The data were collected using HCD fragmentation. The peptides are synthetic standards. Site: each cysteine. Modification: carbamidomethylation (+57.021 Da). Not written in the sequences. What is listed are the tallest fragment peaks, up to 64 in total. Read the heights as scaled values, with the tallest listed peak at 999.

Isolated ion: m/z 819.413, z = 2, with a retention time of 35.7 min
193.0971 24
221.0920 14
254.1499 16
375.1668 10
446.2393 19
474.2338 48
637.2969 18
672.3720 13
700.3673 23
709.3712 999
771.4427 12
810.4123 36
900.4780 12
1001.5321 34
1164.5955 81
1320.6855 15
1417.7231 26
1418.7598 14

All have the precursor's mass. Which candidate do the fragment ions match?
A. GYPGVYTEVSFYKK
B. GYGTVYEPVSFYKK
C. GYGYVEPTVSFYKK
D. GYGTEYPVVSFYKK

A fits best. How many b and y ions does each candidate match? 12 for A, 5 for B, 5 for C and 5 for D.

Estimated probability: 0.99
Interpreted peaks: 709.3712 -> y12++, 1164.5955 -> y9, 474.2338 -> b5, 810.4123 -> prec-H2O++, 1001.5321 -> y8, 1417.7231 -> y12, 193.0971 -> a2, 700.3673 -> y12-H2O++, 446.2393 -> a5, 637.2969 -> b6, 254.1499 -> int PGV, 1320.6855 -> y11, 221.0920 -> b2, 672.3720 -> y5, 771.4427 -> y6, 900.4780 -> y7, 375.1668 -> b4